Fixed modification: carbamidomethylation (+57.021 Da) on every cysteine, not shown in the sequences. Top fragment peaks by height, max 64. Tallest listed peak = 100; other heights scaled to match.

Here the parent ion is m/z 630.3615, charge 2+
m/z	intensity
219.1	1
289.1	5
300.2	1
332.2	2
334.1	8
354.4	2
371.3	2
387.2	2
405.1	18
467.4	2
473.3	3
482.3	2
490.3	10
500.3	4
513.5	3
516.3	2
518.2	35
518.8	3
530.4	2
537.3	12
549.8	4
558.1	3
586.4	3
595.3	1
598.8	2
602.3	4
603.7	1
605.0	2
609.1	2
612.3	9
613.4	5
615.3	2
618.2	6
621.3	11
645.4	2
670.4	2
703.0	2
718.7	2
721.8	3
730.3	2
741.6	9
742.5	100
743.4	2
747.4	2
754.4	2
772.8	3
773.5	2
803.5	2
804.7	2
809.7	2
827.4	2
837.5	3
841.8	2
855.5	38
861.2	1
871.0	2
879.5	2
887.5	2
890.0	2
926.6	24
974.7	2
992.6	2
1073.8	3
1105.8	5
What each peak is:
* 334.1 = b3
* 387.2 = b4-H2O
* 405.1 = b4
* 490.3 = a5
* 500.3 = b5-H2O
* 518.2 = b5
* 537.3 = y9^2
* 615.3 = b6
* 621.3 = parent-H2O^2
* 742.5 = y6
* 743.4 = y6 iso1
* 837.5 = y7-H2O
* 855.5 = y7
* 926.6 = y8
* 992.6 = b9
* 1073.8 = y9
* 1105.8 = b10
Sequences that fit:
  DAFALPYTIIK[+8.0142]	0.99
Modifications: a heavy SILAC label on K11
Calculated mass: 1258.7053 Da
Mass error: +2.5 ppm
Intensity explained: 69%
Source protein: Uncharacterized protein (NWMN_0314, A0A0H3K6U2)
Order taken from the database: D1-A2, Y7-I9

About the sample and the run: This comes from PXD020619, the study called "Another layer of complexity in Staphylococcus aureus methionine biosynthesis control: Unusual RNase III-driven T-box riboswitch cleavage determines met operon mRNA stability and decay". Derived from Staphylococcus aureus subsp. aureus str. Newman. The proteins underwent trypsin digestion. Fragmentation by CID. Expect fragment mass errors of up to 0.5 m/z.